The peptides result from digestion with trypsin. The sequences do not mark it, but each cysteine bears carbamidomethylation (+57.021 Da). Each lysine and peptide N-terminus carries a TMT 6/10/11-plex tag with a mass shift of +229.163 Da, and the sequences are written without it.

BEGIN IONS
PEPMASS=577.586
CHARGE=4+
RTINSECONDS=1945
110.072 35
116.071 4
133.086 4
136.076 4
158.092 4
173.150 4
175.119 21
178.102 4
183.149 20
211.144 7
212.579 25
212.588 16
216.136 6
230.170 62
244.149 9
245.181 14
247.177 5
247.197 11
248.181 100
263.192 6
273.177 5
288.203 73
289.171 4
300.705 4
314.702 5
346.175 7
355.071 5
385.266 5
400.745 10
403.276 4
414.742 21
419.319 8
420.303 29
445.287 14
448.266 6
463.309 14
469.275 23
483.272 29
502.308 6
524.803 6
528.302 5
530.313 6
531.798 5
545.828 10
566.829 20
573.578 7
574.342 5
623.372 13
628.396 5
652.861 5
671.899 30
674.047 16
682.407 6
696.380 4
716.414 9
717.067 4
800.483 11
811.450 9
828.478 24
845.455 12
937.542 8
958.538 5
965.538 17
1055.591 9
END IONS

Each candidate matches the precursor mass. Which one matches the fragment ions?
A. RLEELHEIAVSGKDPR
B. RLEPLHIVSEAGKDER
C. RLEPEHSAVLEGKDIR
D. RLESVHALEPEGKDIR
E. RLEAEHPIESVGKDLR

(E)
Matched b and y ions stand at 3 for A, 4 for B, 8 for C, 6 for D and 18 for E.

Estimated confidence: confident
Fragment matches: immonium H (110.072), y(1)-NH3 (158.092), y(1) (175.119), internal PI-CO (183.149), internal PI (211.144), whole tag (230.170), y(5)+++ (273.177), y(2) (288.203), b(3)++ (314.702), y(5)-NH3++ (400.745), b(5)++ (414.742), y(10)+++ (448.266), b(6)++ (483.272), y(7)++ (502.308), internal GKD (530.313), b(7)++ (531.798), y(8)++ (566.829), y(9)++ (623.372), b(3) (628.396), b(9)++ (652.861), y(10)++ (671.899), b(14)+++ (674.047), b(4)-NH3 (682.407), b(10)++ (696.380), y(5)-NH3 (800.483), b(5)-NH3 (811.450), b(5) (828.478), a(6) (937.542), b(6) (965.538)